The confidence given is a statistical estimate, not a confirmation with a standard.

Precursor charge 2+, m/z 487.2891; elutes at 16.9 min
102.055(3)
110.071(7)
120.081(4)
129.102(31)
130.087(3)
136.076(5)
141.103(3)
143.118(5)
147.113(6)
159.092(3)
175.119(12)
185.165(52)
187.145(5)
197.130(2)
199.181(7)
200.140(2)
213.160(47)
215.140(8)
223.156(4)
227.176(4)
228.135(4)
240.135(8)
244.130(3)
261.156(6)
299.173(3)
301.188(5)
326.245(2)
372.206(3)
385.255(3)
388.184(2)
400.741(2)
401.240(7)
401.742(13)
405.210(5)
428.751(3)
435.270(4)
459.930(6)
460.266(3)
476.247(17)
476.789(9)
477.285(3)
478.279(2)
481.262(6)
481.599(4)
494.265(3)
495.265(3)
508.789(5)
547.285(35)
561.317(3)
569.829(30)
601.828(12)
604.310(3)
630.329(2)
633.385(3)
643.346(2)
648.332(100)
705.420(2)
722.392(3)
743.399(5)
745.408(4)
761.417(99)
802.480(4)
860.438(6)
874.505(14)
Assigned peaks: 175.119 -> y(1), 405.210 -> y(3), 476.247 -> y(4), 547.285 -> y(5), 648.332 -> y(6), 761.417 -> y(7), 874.505 -> y(8), 213.160 -> b(2), 326.245 -> b(3), 388.184 -> y(3)-NH3, 743.399 -> y(7)-H2O, 372.206 -> y(7)-H2O^2, 428.751 -> y(8)-H2O^2, 185.165 -> a(2), 478.279 -> precursor-H2O^2, 187.145 -> int. IT-CO, 197.130 -> int. IT-H2O, 199.181 -> int. LI-CO, 215.140 -> int. IT, 227.176 -> int. LI, 244.130 -> int. TAA, 102.055 -> imm(E)
Leading candidate: VLITAATER 99%
Modifications: none; Elemental formula: C42H76N12O14; Calculated monoisotopic mass: 972.5604 Da; Precursor error: +3.3 ppm; Matched intensity: 64%; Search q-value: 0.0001; Order taken from the database: T7-E8

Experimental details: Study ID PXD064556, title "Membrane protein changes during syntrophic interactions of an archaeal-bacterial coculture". The study's record names Nitratidesulfovibrio vulgaris str. Hildenborough and Methanococcus maripaludis S2. Experimental condition: treatment: monoculture; material: whole cells; medium: CCMA medium, anaerobic, 37 °C; time: stationary phase. Protease used: trypsin. The peptide ions were fragmented by HCD; the mass spectrometer was Orbitrap Exploris 480.